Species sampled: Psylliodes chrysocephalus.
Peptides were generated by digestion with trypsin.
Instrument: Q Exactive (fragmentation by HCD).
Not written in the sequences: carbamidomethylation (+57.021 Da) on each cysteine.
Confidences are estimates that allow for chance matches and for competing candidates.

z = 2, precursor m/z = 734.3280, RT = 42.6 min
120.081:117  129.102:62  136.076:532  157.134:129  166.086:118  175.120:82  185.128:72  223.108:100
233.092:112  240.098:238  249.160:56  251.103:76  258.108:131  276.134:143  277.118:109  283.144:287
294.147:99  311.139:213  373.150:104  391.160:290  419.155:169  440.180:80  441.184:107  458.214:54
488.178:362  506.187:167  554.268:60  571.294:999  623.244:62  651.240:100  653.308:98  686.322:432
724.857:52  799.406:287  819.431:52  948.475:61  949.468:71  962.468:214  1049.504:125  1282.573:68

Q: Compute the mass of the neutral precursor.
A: 1466.641 Da, from (m/z − 1.00728) × 2.

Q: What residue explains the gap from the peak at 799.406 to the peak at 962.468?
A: The gap equals 163.062 and corresponds to tyrosine (Y), which has a residue mass of 163.063.

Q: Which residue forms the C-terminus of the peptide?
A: R, that is, arginine.

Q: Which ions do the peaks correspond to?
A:
m/z 136.076: imm. Y
m/z 175.120: y1
m/z 223.108: int(SY-28)
m/z 233.092: int(SY-18)
m/z 251.103: int(SY)
m/z 391.160: a4
m/z 419.155: b4
m/z 488.178: b5-18
m/z 506.187: b5
m/z 554.268: y5-17
m/z 571.294: y5
m/z 651.240: b6-18
m/z 686.322: y6
m/z 799.406: y7
m/z 962.468: y8
m/z 1049.504: y9
m/z 1282.573: y11-17

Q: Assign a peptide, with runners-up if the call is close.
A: [-17.0265]-QGSYSYIDPNGQR
Probability: 0.99

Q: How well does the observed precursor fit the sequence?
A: Theoretical m/z 734.3286; mass error -0.8 ppm.

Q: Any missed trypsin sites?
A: No missed cleavages.

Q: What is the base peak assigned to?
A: The identity of the m/z 571.294 peak is y5: the last 5 residues (PNGQR), charge 1+.

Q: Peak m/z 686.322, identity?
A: Ion: y6. m/z: 686.322. Corresponds to the last 6 residues (DPNGQR), charge 1+.